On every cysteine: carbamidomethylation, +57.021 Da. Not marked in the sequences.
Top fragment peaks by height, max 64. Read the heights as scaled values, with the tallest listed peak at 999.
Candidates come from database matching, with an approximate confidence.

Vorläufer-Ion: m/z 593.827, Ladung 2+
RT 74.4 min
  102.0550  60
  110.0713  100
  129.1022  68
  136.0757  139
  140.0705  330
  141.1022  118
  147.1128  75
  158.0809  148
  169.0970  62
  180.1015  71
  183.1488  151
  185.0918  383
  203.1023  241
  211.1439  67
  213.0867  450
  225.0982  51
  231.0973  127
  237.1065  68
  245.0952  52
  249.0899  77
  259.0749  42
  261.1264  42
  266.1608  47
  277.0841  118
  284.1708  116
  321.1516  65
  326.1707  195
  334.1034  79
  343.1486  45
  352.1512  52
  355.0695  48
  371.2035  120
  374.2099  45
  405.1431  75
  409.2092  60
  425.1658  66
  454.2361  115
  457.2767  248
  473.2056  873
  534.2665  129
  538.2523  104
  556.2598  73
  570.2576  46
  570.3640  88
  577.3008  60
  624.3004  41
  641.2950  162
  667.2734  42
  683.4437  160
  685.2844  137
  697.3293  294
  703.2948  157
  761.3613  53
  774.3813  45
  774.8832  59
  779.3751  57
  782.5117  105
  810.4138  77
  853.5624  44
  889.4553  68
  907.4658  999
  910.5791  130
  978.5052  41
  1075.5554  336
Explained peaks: 147.1128: y(1) +K, 457.2767: y(4) +PNV, 570.3640: y(5) +L, 683.4437: y(6) +I, 782.5117: y(7) +V, 910.5791: y(9) +GA, 277.0841: b(2) +M[Oxidation]E, 334.1034: b(3) +G, 405.1431: b(4) +A, 129.1022: y(1)-H2O, 213.0867: b(2)-CH4SO, 259.0749: b(2)-H2O, 249.0899: a(2), 102.0550: imm. E
Hits: {"M[Oxidation]EGAVILPNVK": "highly likely, 90%"}
Modifications: oxidation on M1
Elemental formula: C52H91N13O16S
Intensity explained: 20%
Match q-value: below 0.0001
Neutral mass: 1185.639 Da
Probable co-eluting peptide: ETPDLM[Oxidation]PAPIYYSHK (3+), giving 231.0973: b(2), 284.1708: y(2), 371.2035: y(3), 534.2665: y(4), 556.2598: b(5), 697.3293: y(5), 703.2948: b(6), 810.4138: y(6), 907.4658: y(7), 978.5052: y(8), 1075.5554: y(9)

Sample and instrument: The protein sample was treated with trypsin for digestion. Instrument: Orbitrap Exploris 480 (fragmentation by HCD).